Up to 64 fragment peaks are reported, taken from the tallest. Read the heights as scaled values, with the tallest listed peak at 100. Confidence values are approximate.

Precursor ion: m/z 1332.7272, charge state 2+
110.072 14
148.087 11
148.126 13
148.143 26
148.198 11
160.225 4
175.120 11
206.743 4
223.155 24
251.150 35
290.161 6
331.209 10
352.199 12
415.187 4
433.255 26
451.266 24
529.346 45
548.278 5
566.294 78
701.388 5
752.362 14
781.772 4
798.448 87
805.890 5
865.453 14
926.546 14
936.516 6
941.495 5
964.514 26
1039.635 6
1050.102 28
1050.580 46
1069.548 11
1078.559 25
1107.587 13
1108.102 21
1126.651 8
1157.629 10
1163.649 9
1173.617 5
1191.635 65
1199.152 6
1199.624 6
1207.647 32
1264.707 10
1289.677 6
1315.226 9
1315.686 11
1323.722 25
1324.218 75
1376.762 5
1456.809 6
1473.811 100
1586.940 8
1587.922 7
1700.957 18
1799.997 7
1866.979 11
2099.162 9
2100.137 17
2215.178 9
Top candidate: HITVN(+0.98)GELVNIPSYSLKPGDVVGVR
Reliability: secure
PTMs: deamidation on N5
Theoretical neutral mass: 2663.4283 Da
Precursor mass error: +4.3 ppm
Bond coverage: 18 of 24
From protein: Small ribosomal subunit protein uS4 (rpsD, F0RF17)
Species: Cellulophaga lytica
Order not fixed by the main ion series: H1-I2, G6-E7, S13-Y14, G19-D20, G23-V24
Assigned peaks: 175.120 (y1) | 331.209 (y3) | 529.346 (y5) | 701.388 (y7) | 798.448 (y8) | 926.546 (y9) | 1039.635 (y10) | 1126.651 (y11) | 1376.762 (y13) | 1473.811 (y14) | 1700.957 (y16) | 1799.997 (y17) | 2099.162 (y20) | 1107.587 (y21^2) | 1207.647 (y23^2) | 251.150 (b2) | 352.199 (b3) | 451.266 (b4) | 566.294 (b5) | 752.362 (b7) | 865.453 (b8) | 964.514 (b9) | 1078.559 (b10) | 1191.635 (b11) | 1866.979 (b17) | 1199.152 (y23-NH3^2) | 433.255 (b4-H2O) | 548.278 (b5-H2O) | 1173.617 (b11-H2O) | 223.155 (a2) | 936.516 (a9) | 1163.649 (a11) | 1323.722 (parent-H2O^2) | 1324.218 (parent-NH3^2) | 110.072 (H immonium)

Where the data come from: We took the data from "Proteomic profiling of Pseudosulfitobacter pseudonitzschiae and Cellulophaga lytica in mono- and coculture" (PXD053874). The study covers Cellulophaga lytica and Pseudosulfitobacter pseudonitzschiae. Digest: trypsin. Setup: Orbitrap Exploris 480, HCD.